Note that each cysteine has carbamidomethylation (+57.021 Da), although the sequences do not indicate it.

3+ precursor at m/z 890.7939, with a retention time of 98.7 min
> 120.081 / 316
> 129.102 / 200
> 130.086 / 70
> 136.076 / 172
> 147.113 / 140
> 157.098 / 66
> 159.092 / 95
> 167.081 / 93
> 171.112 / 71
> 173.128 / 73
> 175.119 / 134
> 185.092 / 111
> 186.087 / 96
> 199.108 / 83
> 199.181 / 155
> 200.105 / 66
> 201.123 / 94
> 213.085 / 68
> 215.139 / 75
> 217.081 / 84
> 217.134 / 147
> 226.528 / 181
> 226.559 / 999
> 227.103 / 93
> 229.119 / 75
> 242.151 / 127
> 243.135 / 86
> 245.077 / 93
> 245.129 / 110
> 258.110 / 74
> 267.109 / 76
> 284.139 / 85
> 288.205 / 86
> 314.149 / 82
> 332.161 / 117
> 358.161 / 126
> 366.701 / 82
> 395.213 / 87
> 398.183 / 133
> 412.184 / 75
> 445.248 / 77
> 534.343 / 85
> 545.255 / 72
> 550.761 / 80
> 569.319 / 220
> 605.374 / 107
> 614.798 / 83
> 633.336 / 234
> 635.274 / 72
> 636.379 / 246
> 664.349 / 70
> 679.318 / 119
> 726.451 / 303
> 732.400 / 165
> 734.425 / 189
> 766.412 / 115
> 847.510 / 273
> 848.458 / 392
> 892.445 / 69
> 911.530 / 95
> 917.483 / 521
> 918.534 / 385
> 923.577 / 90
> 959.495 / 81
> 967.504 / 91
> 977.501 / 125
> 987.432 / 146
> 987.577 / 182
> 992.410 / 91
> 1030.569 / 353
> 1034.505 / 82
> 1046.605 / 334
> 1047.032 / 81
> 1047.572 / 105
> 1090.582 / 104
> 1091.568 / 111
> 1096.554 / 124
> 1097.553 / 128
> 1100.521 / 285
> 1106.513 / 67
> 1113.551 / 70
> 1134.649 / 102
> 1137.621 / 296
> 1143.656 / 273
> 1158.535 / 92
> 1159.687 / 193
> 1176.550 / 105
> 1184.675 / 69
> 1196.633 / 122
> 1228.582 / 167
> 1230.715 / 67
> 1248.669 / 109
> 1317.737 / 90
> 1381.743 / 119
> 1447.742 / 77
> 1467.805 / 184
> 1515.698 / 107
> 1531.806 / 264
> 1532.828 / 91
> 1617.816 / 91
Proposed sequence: TGDFDVIEDLALPFPENAPGNVLVK (prob. 0.90)
Modifications: none
Chemical formula: C122H188N28O39
Precursor error: +0.4 ppm
Bond coverage: 8 of 24
Protein: Probable quinone oxidoreductase (FOMPIDRAFT_120340, S8DXX7)
Residues: 15-39
Measured neutral mass: 2669.360 Da
Annotation:
Imm-F	120.08
y1-18	129.10
y1-17	130.09
y1	147.11
y11^2	569.32
b6	635.27
y7	726.45
y9	911.53
b9	992.41
y11	1137.62
b11-18	1158.54
b11	1176.55
y13	1381.74

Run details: The sample under study is from Fomitopsis pinicola. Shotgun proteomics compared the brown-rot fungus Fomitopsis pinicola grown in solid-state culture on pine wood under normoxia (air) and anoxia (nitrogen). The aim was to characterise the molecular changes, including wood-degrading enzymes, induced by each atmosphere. The peptides result from digestion with trypsin. Acquired on Orbitrap Exploris 480.